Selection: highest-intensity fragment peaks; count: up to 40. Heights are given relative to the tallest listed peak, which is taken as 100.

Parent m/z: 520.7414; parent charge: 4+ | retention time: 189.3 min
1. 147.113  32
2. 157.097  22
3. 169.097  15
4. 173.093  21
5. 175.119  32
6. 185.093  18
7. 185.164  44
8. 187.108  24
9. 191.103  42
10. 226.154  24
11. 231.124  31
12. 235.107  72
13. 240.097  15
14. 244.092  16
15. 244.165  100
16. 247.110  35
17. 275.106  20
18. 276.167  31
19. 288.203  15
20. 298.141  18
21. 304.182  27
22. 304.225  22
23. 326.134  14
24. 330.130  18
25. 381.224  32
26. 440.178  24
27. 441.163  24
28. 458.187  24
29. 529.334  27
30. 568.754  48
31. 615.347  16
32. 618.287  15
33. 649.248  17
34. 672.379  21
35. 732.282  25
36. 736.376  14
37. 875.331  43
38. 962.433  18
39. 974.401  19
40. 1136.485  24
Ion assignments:
y1 147.113
y2 244.165
y3 381.224
y5 672.379
y7 962.433
y9 1136.485
y9++ 568.754
y10++ 618.287
b2 244.092
b4 458.187
b6 732.282
y2-H2O 226.154
b3-NH3 326.134
b4-H2O 440.178
b4-NH3 441.163
internal DVD 330.130
Best candidate: QDVDLC(+58.01)LVSSC(+58.01)EYKHPK
Reliability: 99%
Could also be: nothing close
Precursor error: +3.6 ppm
Bond coverage: 10 of 16
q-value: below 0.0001
Protein match: Microtubule associated protein 1B (MAP1B, F6RH40)
Residues: 1949-1965
Taxon: Callithrix jacchus
Precursor neutral mass: 2078.936 Da

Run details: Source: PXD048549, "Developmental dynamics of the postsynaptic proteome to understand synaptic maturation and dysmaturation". The study covers Callithrix jacchus and Mus musculus. Experimental condition: health: normal; time: adult; extract: postsynaptic density fraction. Digestion enzyme: trypsin. Instrument: Q Exactive HF-X; fragmentation: HCD.